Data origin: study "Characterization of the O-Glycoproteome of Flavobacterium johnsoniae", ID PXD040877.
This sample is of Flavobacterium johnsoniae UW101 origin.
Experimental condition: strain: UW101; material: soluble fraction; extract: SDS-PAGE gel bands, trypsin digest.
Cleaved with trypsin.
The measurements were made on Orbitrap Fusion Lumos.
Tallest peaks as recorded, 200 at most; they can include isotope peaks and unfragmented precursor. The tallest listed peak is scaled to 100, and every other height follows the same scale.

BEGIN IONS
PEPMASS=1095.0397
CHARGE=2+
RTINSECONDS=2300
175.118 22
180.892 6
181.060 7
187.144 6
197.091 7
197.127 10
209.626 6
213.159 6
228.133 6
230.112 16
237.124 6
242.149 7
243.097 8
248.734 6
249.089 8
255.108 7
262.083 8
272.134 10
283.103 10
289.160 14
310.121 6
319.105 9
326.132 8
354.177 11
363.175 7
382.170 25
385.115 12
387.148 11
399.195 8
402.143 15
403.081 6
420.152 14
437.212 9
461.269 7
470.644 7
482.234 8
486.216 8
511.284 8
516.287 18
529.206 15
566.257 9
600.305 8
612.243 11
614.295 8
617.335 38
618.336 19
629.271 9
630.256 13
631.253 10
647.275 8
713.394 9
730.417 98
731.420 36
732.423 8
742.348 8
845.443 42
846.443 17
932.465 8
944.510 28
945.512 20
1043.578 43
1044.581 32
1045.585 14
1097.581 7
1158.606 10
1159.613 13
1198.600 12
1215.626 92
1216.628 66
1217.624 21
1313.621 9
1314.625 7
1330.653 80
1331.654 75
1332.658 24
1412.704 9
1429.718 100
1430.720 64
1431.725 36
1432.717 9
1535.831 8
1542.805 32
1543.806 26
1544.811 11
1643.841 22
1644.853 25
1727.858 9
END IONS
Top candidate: AGVGNM(ox)TIVDGDVVDITNINR
Match confidence: confident, 99%
Theoretical neutral mass: 2188.0794 Da; Intensity explained: 84%; Cleavages seen: 16 of 20; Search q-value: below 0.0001
Peak labels: 175.118: y1+, 289.160: y2+, 516.287: y4+, 617.335: y5+, 730.417: y6+, 845.443: y7+, 944.510: y8+, 1043.578: y9+, 1158.606: y10+, 1215.626: y11+, 1330.653: y12+, 1429.718: y13+, 1542.805: y14+, 1643.841: y15+, 228.133: b3+, 399.195: b5+, 647.275: b7+, 272.134: y2-NH3+, 600.305: y5-NH3+, 713.394: y6-NH3+, 1198.600: y11-NH3+, 1313.621: y12-NH3+, 1412.704: y13-NH3+, 382.170: b5-NH3+, 482.234: b6-CH4SO+, 529.206: b6-NH3+, 629.271: b7-H2O+, 630.256: b7-NH3+, 742.348: b8-H2O+, 213.159: int(IV), 249.089: int(M(ox)T), 262.083: int(NM(ox)), 319.105: int(GNM(ox)), 387.148: int(VDGD), 420.152: int(GNM(ox)T), 618.336: y5+ 13C, 631.253: b7-NH3+ 13C, 731.420: y6+ 13C, 732.423: y6+ 13C2, 846.443: y7+ 13C, 945.512: y8+ 13C, 1044.581: y9+ 13C, 1045.585: y9+ 13C2, 1159.613: y10+ 13C, 1216.628: y11+ 13C, 1217.624: y11+ 13C2, 1314.625: y12-NH3+ 13C, 1331.654: y12+ 13C, 1332.658: y12+ 13C2, 1430.720: y13+ 13C, 1431.725: y13+ 13C2, 1432.717: y13+ 13C3, 1543.806: y14+ 13C, 1544.811: y14+ 13C2, 1644.853: y15+ 13C